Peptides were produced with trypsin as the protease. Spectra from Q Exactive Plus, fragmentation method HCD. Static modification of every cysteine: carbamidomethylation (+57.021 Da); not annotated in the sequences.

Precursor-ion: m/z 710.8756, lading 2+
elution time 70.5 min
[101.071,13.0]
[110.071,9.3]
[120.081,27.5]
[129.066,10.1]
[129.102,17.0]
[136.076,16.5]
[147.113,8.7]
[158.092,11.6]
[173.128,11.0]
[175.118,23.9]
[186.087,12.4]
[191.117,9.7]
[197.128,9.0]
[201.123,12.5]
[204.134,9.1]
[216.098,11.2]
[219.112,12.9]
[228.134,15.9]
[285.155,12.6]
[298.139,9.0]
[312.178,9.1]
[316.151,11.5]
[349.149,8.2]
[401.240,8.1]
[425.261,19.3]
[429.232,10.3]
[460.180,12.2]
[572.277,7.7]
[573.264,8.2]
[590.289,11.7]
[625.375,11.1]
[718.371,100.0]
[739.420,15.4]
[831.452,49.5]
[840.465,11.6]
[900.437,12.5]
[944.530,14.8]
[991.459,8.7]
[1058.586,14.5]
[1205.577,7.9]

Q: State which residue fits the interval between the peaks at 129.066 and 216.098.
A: A gap of 87.032 fits serine (S), residue mass 87.032.

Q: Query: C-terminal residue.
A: K (lysine).

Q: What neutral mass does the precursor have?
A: First m/z − 1.00728, then × 2: 1419.737 Da.

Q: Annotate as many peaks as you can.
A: 147.11 y1, 718.37 y8, 831.45 y9, 944.53 y10, 1058.59 y11, 129.07 b2, 216.10 b3, 590.29 b6, 129.10 y1-H2O, 201.12 y2-NH3, 460.18 b5-NH3, 572.28 b6-H2O, 573.26 b6-NH3, 101.07 a2, 228.13 internal NI, 349.15 internal SFN, 120.08 imm(F)

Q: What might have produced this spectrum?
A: GASFNIIPSSTGAAK 0.99